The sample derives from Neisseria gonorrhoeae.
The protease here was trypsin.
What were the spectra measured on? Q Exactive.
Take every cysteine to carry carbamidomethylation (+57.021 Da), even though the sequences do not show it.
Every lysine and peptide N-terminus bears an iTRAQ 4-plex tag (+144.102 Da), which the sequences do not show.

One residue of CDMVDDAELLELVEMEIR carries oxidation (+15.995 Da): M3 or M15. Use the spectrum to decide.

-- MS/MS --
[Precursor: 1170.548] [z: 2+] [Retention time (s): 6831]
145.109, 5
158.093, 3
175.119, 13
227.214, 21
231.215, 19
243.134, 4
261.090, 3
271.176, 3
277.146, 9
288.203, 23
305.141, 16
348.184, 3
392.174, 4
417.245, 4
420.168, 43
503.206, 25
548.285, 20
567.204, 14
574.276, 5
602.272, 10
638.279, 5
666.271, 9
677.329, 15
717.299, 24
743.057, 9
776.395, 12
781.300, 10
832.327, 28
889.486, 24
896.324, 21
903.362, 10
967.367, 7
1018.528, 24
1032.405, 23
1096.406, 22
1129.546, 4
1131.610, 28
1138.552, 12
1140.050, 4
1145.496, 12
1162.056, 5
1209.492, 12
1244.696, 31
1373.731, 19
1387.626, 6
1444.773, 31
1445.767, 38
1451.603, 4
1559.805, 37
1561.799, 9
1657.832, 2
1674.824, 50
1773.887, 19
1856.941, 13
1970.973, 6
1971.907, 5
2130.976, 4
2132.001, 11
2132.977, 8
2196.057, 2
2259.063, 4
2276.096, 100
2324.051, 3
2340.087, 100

Compatible with y12 at 1444.773, y13 at 1559.805 and y14 at 1674.824: M3. Not compatible: M15. Modified at M3: CDM(+15.99)VDDAELLELVEMEIR.

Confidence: 99%
Matched peaks:
intact tag 145.11
y1-NH3 158.09
y1 175.12
int EL 243.13
int EM 261.09
y2-NH3 271.18
a1 277.15
y2 288.20
b1 305.14
a2 392.17
y3 417.25
b2 420.17
b3-CH4SO 503.21
y4 548.29
b3 567.20
b4-CH4SO 602.27
a4 638.28
b4 666.27
y5 677.33
b5-CH4SO 717.30
y6 776.40
b5 781.30
b6-CH4SO 832.33
y7 889.49
b6 896.32
b7-CH4SO 903.36
b7 967.37
y8 1018.53
b8-CH4SO 1032.41
b8 1096.41
y9 1131.61
parent-CH4SO 2+ 1138.55
b9-CH4SO 1145.50
b9 1209.49
y10 1244.70
y11 1373.73
b11-CH4SO 1387.63
y12 1444.77
y12 isotope 1445.77
b11 1451.60
y13 1559.81
y14 1674.82
y15 1773.89
y16-CH4SO 1856.94
parent 2340.09